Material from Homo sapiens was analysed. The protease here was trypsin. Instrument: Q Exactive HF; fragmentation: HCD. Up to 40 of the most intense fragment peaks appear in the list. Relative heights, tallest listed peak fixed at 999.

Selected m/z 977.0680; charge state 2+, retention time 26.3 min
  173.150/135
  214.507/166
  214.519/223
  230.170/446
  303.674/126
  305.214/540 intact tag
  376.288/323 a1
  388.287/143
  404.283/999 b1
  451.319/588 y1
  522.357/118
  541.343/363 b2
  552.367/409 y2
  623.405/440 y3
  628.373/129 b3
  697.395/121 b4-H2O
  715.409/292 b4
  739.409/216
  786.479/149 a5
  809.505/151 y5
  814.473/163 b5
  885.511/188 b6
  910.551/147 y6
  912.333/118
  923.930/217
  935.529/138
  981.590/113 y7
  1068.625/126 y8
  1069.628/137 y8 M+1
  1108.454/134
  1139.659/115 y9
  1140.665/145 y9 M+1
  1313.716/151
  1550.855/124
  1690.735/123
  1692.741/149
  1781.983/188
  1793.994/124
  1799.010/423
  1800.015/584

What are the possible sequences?
(tmtpro)-VHSSVASATSVATK(tmtpro) (99%)

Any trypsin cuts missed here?
No missed cleavages.

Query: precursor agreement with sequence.
Theoretical m/z = 977.0667, thus error = +1.4 ppm.